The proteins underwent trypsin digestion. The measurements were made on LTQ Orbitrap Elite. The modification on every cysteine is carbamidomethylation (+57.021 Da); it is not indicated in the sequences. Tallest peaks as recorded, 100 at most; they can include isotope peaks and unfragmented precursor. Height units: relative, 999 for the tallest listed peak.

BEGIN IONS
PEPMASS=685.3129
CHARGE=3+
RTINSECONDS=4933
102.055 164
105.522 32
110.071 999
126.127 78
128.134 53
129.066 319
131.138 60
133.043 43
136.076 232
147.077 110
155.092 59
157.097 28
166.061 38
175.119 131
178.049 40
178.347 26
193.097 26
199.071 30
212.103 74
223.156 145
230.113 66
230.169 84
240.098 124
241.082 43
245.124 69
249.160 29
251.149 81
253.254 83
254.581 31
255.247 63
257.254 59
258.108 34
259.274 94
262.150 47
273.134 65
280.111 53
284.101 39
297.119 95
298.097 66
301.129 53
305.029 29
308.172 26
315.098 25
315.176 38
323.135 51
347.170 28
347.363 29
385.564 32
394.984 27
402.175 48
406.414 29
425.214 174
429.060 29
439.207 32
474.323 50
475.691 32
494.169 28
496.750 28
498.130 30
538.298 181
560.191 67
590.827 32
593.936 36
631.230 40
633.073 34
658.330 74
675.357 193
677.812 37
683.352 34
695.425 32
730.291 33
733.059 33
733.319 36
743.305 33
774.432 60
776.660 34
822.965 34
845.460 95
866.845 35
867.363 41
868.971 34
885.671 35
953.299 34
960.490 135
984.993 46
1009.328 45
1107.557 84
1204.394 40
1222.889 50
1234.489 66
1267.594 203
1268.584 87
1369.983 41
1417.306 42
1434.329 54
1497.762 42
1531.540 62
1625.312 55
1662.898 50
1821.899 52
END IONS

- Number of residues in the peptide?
  A total of 17 residues.

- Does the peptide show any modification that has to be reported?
  The answer is no.

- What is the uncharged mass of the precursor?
  Computed: 2052.917 Da. Method: (m/z − 1.00728) × 3.

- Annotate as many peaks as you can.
  175.12 [y1 +R] | 262.15 [y2 +S] | 425.21 [y3 +Y] | 538.30 [y4 +I] | 675.36 [y5 +H] | 774.43 [y6 +V] | 845.46 [y7 +A] | 960.49 [y8 +D] | 1107.56 [y9 +F] | 1267.59 [y10 +C] | 258.11 [b2 +EQ] | 245.12 [y2-NH3] | 658.33 [y5-NH3] | 240.10 [b2-H2O] | 241.08 [b2-NH3] | 297.12 [b3-H2O] | 102.06 [a1] | 230.11 [a2] | 129.07 [int GA] | 223.16 [int HI-CO] | 251.15 [int HI] | 273.13 [int YH-CO] | 298.10 [int HC] | 301.13 [int YH] | 308.17 [int AVH] | 402.18 [int TYH] | 494.17 [int CFDA] | 560.19 [int HCFD] | 110.07 [imm(H)] | 133.04 [imm(C(cam))] | 136.08 [imm(Y)]

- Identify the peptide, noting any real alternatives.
  EQGATYHCFDAVHIYSR (0.99)

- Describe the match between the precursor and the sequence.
  Error in ppm: +2.8 (calculated m/z 685.3110).